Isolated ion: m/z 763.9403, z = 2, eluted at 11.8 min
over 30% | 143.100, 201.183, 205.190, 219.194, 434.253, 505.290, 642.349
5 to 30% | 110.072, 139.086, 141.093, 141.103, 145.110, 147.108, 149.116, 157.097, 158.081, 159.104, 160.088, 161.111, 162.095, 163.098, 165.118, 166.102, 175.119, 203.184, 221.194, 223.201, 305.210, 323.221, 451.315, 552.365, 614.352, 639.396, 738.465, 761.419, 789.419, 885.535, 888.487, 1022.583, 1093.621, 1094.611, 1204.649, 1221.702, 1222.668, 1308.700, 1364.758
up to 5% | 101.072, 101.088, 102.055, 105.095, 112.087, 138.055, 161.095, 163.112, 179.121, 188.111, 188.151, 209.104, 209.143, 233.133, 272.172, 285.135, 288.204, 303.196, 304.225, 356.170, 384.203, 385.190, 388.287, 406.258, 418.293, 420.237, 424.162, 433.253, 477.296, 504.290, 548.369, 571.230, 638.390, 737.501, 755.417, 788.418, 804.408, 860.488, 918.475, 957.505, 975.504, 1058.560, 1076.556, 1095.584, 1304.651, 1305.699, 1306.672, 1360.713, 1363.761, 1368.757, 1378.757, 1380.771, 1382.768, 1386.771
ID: (+304.21)-EAHFVSTK(+304.21) [confident]
PTMs: an iTRAQ 8-plex tag on the N-terminus and an iTRAQ 8-plex tag on K8
Calculated monoisotopic mass: 1525.8714 Da
Bonds covered: 7 of 7
Protein: Large ribosomal subunit protein eL21 (A0A3Q1FYU8)
Location: 137-144
Observed mass: 1525.866 Da
Residues the ladder does not order: none
Matched peaks: 102.055: imm E; 110.072: imm H; 305.210: cleaved tag; 356.170: AHF internal; 384.203: HFV internal; 406.258: a1; 434.253: b1; 451.315: y1; 477.296: a2; 505.290: b2; 552.365: y2; 614.352: a3; 639.396: y3; 642.349: b3; 738.465: y4; 755.417: parent-NH3++; 761.419: a4; 789.419: b4; 860.488: a5; 885.535: y5; 888.487: b5; 957.505: b6-H2O; 975.504: b6; 1022.583: y6; 1058.560: b7-H2O; 1076.556: b7; 1093.621: y7

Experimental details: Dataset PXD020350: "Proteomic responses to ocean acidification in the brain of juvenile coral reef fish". Organism: Acanthochromis polyacanthus. Recorded for this sample: material: whole brain; time: juvenile, 5 weeks old; extract: protein, tryptic peptides, SCX fractionated; mixed channels: control and elevated CO2 (short-term, long-term, inter-generational) for sensitive and tolerant parental phenotypes. Proteolytic enzyme: trypsin. Data were collected on Q Exactive HF.